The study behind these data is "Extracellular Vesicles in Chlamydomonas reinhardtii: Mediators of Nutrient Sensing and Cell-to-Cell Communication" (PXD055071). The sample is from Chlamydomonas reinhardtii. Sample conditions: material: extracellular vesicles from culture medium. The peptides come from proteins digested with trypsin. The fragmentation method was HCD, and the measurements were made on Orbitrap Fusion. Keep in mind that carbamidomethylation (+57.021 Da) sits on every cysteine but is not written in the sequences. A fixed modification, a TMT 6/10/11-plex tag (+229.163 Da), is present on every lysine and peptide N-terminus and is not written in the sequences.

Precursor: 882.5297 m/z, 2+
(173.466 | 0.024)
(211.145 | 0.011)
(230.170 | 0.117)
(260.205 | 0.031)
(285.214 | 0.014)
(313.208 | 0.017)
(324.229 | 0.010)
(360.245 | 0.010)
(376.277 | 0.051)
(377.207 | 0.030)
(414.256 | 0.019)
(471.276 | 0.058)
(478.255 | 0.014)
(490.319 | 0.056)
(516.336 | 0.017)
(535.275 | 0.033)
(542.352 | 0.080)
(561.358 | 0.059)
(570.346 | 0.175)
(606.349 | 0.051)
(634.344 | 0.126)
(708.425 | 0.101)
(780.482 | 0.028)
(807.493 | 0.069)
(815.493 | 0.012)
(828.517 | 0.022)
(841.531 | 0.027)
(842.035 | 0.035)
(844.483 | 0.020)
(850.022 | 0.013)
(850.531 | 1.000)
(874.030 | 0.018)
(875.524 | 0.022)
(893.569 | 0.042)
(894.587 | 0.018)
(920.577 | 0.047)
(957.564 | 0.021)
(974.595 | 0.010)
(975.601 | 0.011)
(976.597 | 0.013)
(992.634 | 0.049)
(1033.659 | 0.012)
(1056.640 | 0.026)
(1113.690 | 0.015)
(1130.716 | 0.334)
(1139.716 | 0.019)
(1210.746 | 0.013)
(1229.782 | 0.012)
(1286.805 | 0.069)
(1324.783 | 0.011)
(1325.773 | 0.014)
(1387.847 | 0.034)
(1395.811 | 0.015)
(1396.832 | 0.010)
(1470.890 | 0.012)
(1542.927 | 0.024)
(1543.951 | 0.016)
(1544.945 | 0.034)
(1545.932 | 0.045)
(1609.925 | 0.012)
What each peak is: {"376.28": "y1", "490.32": "y2", "561.36": "y3", "708.43": "y4", "807.49": "y5", "920.58": "y6", "1033.66": "y7", "1130.72": "y8", "1229.78": "y9", "1286.81": "y10", "1387.85": "y11", "377.21": "b1", "478.26": "b2", "535.28": "b3", "634.34": "b4", "844.48": "b6", "957.56": "b7", "1056.64": "b8", "1113.69": "y8-NH3", "414.26": "b2-CH4SO", "471.28": "b3-CH4SO", "570.35": "b4-CH4SO", "780.48": "b6-CH4SO", "893.57": "b7-CH4SO", "992.63": "b8-CH4SO", "1210.75": "b10-CH4SO", "1324.78": "b11-CH4SO", "606.35": "a4", "850.53": "parent-CH4SO²⁺", "324.23": "int PLL", "230.17": "cleaved tag"}
Suggested sequence: M(+15.99)TGVPLLVFANK
Confidence in the match: 99%
Close rivals: -
Chemical formula: C76[13C]8H140N16[15N]2O20S | Monoisotopic mass: 1763.0421 Da | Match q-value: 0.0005 | Protein: ADP-ribosylation factor-like protein 3 (ARL3, A8ISN6) | Protein positions: 115-126 | Neutral mass: 1763.045 Da